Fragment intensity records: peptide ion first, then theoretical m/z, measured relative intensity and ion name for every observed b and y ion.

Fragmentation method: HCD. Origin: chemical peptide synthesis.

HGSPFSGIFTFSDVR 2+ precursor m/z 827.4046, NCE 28
[175.119, 8] [y1] [195.088, 82] [b2] [274.187, 100] [y2] [282.120, 86] [b3] [379.172, 1] [b4] [476.246, 5] [y4] [526.241, 7] [b5] [613.273, 5] [b6] [623.315, 5] [y5] [670.294, 3] [b7]
[686.848, 15] [y12^2+] [724.362, 8] [y6] [730.364, 16] [y13^2+] [758.875, 3] [y14^2+] [783.378, 11] [b8] [871.431, 24] [y7] [930.447, 5] [b9] [984.515, 6] [y8] [1031.495, 3] [b10] [1041.536, 18] [y9]
[1128.568, 19] [y10] [1178.563, 3] [b11] [1265.595, 1] [b12] [1275.637, 7] [y11] [1372.690, 80] [y12] [1380.622, 34] [b13] [1459.722, 30] [y13] [1479.690, 3] [b14] [1516.743, 20] [y14]

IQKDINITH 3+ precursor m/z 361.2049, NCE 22
[129.066, 1] [y2^2+] [156.077, 41] [y1] [185.608, 1] [y3^2+] [242.150, 11] [b2] [242.629, 2] [y4^2+] [243.140, 2] [b4^2+] [257.124, 30] [y2] [299.171, 1] [y5^2+] [299.682, 1] [b5^2+] [356.703, 4] [b6^2+]
[370.208, 25] [y3] [420.732, 81] [y7^2+] [463.769, 1] [b8^2+] [484.251, 29] [y4] [484.762, 100] [y8^2+] [485.272, 57] [b4] [597.336, 6] [y5] [598.356, 5] [b5] [712.362, 21] [y6] [840.457, 1] [y7]

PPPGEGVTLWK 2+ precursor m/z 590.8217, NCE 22
[147.113, 4] [y1] [195.113, 10] [b2] [333.192, 5] [y2] [446.276, 1] [y3] [478.230, 1] [b5] [493.769, 36] [y9^2+] [542.295, 100] [y10^2+] [547.324, 1] [y4] [634.320, 2] [b7] [703.414, 1] [y6]
[735.367, 1] [b8] [848.451, 8] [b9] [889.478, 2] [y8] [986.531, 31] [y9] [1034.531, 5] [b10] [1083.583, 5] [y10]

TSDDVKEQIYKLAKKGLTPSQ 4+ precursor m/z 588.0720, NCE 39
[147.076, 100] [y1] [189.087, 24] [b2] [234.108, 20] [y2] [304.114, 5] [b3] [331.161, 25] [y3] [419.141, 13] [b4] [432.209, 4] [y4] [518.209, 4] [b5] [730.409, 4] [y7] [810.436, 4] [b14^2+]
[858.504, 5] [y8] [903.405, 6] [b8] [959.536, 5] [b17^2+] [1016.490, 4] [b9]

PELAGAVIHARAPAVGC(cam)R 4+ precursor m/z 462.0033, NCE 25
[175.119, 4] [y1] [227.103, 40] [b2] [330.168, 2] [y6^2+] [340.187, 12] [b3] [365.526, 34] [y10^3+] [372.549, 2] [b11^3+] [392.171, 9] [y3] [396.228, 1] [b12^3+] [403.221, 19] [y11^3+] [411.224, 3] [b4]
[436.244, 10] [y12^3+] [443.737, 4] [y8^2+] [444.751, 9] [b9^2+] [452.258, 5] [b14^3+] [459.923, 5] [y13^3+] [468.245, 4] [b5] [478.930, 23] [y14^3+] [479.256, 60] [y9^2+] [485.281, 2] [b15^3+] [491.239, 5] [y4]
[502.609, 47] [y15^3+] [539.282, 24] [b6] [540.303, 89] [y16^3+] [547.785, 100] [y10^2+] [583.318, 19] [y17^3+] [593.838, 4] [b12^2+] [604.327, 42] [y11^2+] [638.351, 24] [b7] [653.862, 17] [y12^2+] [659.329, 3] [y6]
[689.380, 4] [y13^2+] [717.891, 35] [y14^2+] [751.435, 5] [b8] [753.410, 35] [y15^2+]

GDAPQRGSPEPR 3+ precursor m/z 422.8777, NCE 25
[173.056, 8] [b2] [175.119, 2] [y1] [244.093, 5] [b3] [249.637, 9] [y4^2+] [272.172, 10] [y2] [385.183, 3] [b8^2+] [399.714, 4] [y7^2+] [401.214, 1] [y3] [463.744, 12] [y8^2+] [498.267, 19] [y4]
[512.270, 100] [y9^2+] [547.789, 29] [y10^2+] [585.299, 1] [y5] [642.321, 2] [y6] [769.359, 3] [b8]